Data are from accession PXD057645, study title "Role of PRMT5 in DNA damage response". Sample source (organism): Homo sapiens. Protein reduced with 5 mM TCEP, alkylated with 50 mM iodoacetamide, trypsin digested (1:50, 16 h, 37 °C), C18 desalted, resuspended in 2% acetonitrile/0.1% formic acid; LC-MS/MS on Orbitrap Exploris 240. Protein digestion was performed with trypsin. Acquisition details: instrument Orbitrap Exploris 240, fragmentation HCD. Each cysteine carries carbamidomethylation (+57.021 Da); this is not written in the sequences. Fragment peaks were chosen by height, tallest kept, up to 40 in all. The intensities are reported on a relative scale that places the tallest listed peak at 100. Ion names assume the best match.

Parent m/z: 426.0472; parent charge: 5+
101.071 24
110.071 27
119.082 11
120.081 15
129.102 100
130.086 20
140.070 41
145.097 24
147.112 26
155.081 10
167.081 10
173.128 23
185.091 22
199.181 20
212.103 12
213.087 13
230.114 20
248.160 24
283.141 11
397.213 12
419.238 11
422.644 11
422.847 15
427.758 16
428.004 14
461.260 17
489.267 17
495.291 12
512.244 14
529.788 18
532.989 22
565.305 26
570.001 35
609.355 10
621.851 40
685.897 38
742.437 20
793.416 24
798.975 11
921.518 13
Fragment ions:
147.112 y1 +K
248.160 y2 +T
793.416 y6
397.213 y6++
921.518 y7 +K
461.260 y7++
529.788 y8++ +H
565.305 y9++ +A
621.851 y10++ +L
685.897 y11++ +K
742.437 y12++ +L
495.291 y12+++
798.975 y13++ +L
532.989 y13+++
609.355 y15+++ +TQ
230.114 b2 +QT
129.102 y1-H2O
130.086 y1-NH3
212.103 b2-H2O
213.087 b2-NH3
283.141 b3-H2O
512.244 b5-H2O
101.071 a1
422.644 precursor-NH3^5
110.071 immonium H
422.847 precursor-NH3^5 isotope
Match: QTATQLLKLAHKYRPETK
Confidence in the match: near certain
Could also be: nothing close
Mods: none | Formula: C95H160N28O27 | Theoretical neutral mass: 2125.2008 Da | Precursor mass error: -0.5 ppm | Intensity explained: 68% | Cleavages seen: 12 of 17 | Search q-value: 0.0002 | From protein: Large ribosomal subunit protein eL8 (RPL7A, P62424) | Taxon: Homo sapiens | Order taken from the database: Q1-T2, T4-Q5, Y13-E16